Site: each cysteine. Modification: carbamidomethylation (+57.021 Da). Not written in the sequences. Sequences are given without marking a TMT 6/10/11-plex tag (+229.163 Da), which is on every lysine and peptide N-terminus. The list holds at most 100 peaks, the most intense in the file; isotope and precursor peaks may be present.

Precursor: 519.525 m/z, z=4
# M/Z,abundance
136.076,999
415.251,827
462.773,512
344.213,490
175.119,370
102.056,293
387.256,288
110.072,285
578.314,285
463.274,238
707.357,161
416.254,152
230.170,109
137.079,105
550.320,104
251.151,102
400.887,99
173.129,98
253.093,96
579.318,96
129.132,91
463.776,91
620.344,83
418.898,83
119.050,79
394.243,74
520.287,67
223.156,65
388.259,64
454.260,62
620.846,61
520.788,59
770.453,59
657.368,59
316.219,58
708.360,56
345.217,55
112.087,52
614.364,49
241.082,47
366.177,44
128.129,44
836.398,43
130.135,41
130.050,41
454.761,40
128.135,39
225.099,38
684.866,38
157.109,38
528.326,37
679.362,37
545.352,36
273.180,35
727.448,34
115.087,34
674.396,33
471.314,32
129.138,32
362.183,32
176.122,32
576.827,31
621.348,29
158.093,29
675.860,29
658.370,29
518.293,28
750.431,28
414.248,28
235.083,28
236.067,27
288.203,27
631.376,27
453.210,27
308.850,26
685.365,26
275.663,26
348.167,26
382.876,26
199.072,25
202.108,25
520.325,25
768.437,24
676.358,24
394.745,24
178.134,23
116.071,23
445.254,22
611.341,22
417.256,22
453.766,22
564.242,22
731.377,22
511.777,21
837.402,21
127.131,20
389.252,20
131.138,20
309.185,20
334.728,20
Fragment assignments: 102.056: imm(E); 110.072: imm(H); 112.087: imm(R-NH3); 127.131: reporter; 128.129: reporter; 128.135: reporter; 129.132: reporter; 129.138: reporter; 130.135: reporter; 131.138: reporter; 136.076: imm(Y); 137.079: imm(Y) 13C; 157.109: y1-H2O; 158.093: y1-NH3; 175.119: y1; 176.122: y1 13C; 223.156: int(HL-CO); 225.099: int(DH-CO); 230.170: cleaved tag; 251.151: int(HL); 253.093: int(DH); 273.180: y4²⁺; 308.850: y7³⁺; 309.185: y7³⁺ 13C; 316.219: a1; 344.213: b1; 345.217: b1 13C; 366.177: int(LDH); 387.256: a2; 388.259: a2 13C; 394.243: y6²⁺; 394.745: y6²⁺ 13C; 415.251: b2; 416.254: b2 13C; 417.256: b2 13C2; 453.210: int(SLDH); 453.766: y7-H2O²⁺; 454.260: y7-NH3²⁺; 454.761: y7-NH3²⁺ 13C; 462.773: y7²⁺; 463.274: y7²⁺ 13C; 463.776: y7²⁺ 13C2; 511.777: y8-NH3²⁺; 528.326: y4-NH3; 545.352: y4; 550.320: a3; 576.827: y9²⁺; 578.314: b3; 579.318: b3 13C; 611.341: y10-H2O²⁺; 620.344: y10²⁺; 620.846: y10²⁺ 13C; 621.348: y10²⁺ 13C2; 657.368: y5-NH3; 658.370: y5-NH3 13C; 674.396: y5; 675.860: y11-H2O²⁺; 676.358: y11-H2O²⁺ 13C; 679.362: a4; 684.866: y11²⁺; 685.365: y11²⁺ 13C; 707.357: b4; 708.360: b4 13C; 770.453: y6-NH3; 836.398: b5; 837.402: b5 13C
Matches:
1. NAYEESLDHLETLRR, confident
Formula: C86[13C]4H144N25[15N]O30 | Monoisotopic mass: 2074.0646 Da | Matched intensity: 85% | From protein: Myosin-8 (Myh8, P13542) | Organism: Mus musculus | Neutral mass: 2074.071 Da | Order not fixed by the main ion series: L7-D8, T12-R14

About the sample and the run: The sample was taken from Mus musculus. The sample: strain: C57BL/6 background; material: tibialis anterior muscle; health: mixed: healthy and Duchenne muscular dystrophy models; time: 16 weeks of age; multiplexed genotypes: wild type, mdx, mdx52 (3 mice each); fraction: IEF fraction 70. Peptides were produced with trypsin as the protease. Spectra were recorded on Q Exactive using HCD fragmentation.